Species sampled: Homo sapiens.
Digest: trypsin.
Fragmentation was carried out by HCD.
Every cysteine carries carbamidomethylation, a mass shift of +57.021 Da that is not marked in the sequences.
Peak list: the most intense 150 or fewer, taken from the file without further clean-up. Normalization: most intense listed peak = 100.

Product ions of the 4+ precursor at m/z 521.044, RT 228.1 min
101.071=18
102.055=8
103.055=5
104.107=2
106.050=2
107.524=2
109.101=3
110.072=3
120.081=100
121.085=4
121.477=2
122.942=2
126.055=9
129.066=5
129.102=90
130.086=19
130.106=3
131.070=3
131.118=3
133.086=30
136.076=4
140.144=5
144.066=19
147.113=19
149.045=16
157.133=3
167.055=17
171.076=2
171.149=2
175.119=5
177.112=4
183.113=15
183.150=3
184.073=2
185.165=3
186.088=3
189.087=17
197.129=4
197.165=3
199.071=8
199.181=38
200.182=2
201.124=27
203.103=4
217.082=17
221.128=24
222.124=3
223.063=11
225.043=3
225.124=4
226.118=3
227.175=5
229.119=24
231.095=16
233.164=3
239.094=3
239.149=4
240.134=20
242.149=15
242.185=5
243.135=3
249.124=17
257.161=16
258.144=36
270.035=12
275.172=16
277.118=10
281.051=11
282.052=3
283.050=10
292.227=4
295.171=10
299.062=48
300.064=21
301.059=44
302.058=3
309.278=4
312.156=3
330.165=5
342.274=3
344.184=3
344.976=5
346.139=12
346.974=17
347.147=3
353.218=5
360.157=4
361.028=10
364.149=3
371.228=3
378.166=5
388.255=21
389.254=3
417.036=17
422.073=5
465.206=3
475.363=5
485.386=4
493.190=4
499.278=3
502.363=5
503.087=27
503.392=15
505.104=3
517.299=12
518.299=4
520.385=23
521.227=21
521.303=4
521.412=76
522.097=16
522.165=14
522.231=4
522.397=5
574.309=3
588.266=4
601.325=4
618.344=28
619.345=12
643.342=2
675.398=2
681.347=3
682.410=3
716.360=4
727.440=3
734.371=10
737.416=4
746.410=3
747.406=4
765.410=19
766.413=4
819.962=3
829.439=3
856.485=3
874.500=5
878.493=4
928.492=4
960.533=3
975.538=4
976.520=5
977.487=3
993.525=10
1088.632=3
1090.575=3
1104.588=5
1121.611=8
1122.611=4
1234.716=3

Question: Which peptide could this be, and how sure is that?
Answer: ILDTFEKLKDLFTELQK (prob. 99%)

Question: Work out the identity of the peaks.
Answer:
imm Q: 101.071
imm E: 102.055
imm F: 120.081
imm F isotope: 121.085
y1-H2O: 129.102
y1-NH3: 130.086
y1-H2O isotope: 130.106
y1: 147.113
a2: 199.181
a2 isotope: 200.182
b2: 227.175
y2-H2O: 257.161
y2-NH3: 258.144
y2: 275.172
int(LDT-H2O): 312.156
int(LDT): 330.165
int(TEL): 344.184
int(DTF-H2O): 346.139
int(TFE-H2O): 360.157
int(DTF): 364.149
y3-NH3: 371.228
int(TFE): 378.166
y3: 388.255
y3 isotope: 389.254
int(DTFE): 493.190
y4-H2O: 499.278
y4: 517.299
int(FEKL): 518.299
y5-NH3: 601.325
y5: 618.344
y5 isotope: 619.345
y12-H2O 2+: 737.416
y12 2+: 746.410
y6-H2O: 747.406
y6: 765.410
y6 isotope: 766.413
y13 2+: 819.962
b7-H2O: 829.439
y7: 878.493
b8: 960.533
y16-H2O 2+: 975.538
y8: 993.525
b9: 1088.632
y9-NH3: 1104.588
y9: 1121.611
y9 isotope: 1122.611
y10: 1234.716